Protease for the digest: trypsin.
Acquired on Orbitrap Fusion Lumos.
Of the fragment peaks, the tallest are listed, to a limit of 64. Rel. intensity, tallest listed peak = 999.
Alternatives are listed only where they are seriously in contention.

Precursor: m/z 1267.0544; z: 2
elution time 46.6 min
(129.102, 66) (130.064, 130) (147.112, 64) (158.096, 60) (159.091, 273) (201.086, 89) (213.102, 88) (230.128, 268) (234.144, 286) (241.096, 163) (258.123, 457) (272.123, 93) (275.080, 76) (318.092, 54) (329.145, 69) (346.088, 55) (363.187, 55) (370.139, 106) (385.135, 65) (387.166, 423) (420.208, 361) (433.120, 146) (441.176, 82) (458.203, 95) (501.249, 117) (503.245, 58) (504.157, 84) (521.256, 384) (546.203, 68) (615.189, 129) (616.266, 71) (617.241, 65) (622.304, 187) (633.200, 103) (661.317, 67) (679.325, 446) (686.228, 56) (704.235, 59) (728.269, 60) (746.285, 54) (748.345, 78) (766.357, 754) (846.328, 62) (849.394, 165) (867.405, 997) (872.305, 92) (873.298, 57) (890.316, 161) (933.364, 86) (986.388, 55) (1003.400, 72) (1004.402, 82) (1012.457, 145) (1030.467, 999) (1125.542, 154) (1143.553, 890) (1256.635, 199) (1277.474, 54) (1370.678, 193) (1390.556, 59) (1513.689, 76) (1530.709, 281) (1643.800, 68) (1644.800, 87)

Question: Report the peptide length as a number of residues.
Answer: Its length is 23 residues.

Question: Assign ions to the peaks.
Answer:
mz,ion
147.112,y1
234.144,y2
363.187,y3
420.208,y4
521.256,y5
622.304,y6
679.325,y7
766.357,y8
867.405,y9
1030.467,y10
1143.553,y11
1256.635,y12
1370.678,y13
1530.709,y14
1643.800,y15
258.123,b2
387.166,b3
458.203,b4
890.316,b8
1003.400,b9
1277.474,b11
1390.556,b12
129.102,y1-H2O
503.245,y5-H2O
661.317,y7-H2O
748.345,y8-H2O
849.394,y9-H2O
1012.457,y10-H2O
1125.542,y11-H2O
1513.689,y14-NH3
872.305,b8-H2O
230.128,a2
201.086,internal-AE
272.123,internal-AEA
275.080,internal-C(cam)N
318.092,internal-SDD
346.088,internal-DDD
433.120,internal-SDDD
501.249,internal-IC(cam)NI
159.091,imm W
1004.402,b9 M+1
1644.800,y15 M+1

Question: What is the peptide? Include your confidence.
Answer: WAEASDDDIC(cam)NILYTSGTTGESK (confidence 0.99)

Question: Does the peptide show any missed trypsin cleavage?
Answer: No.